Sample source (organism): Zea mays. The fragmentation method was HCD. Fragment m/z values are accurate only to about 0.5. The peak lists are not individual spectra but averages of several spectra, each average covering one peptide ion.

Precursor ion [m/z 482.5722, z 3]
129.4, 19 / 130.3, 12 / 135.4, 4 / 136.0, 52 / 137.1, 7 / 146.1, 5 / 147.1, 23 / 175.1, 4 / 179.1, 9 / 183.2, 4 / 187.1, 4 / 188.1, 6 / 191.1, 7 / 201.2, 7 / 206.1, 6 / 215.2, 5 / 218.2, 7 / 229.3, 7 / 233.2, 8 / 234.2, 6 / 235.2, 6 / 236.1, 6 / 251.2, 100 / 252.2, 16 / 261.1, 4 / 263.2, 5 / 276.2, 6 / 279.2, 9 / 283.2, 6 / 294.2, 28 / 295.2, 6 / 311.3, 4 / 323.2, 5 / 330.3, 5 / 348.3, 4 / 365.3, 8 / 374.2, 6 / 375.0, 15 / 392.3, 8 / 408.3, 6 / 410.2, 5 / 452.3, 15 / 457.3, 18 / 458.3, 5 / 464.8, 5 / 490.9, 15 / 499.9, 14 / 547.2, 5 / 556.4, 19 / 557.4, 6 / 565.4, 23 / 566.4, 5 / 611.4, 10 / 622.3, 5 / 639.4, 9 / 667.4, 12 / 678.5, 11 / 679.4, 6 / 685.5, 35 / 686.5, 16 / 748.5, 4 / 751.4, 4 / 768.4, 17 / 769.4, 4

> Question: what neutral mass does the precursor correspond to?
1444.695 Da, found by subtracting 1.00728 from the m/z and multiplying the difference by 3.

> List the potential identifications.
* GGHASNDEILSFAK (prob. 99%)

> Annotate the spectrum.
y1 147.1, y2-NH3 201.2, y2 218.2, b4 323.2, y3-NH3 348.3, y3 365.3, b5-H2O 392.3, b5 410.2, y4 452.3, y5 565.4, y5+i 566.4, b7 639.4, y6 678.5, y6+i 679.4, b8 768.4, b8+i 769.4

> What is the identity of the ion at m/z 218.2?
The peak at m/z 218.2 is y2: the last 2 residues (AK), charge 1+.

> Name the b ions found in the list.
b4, b5, b7 and b8.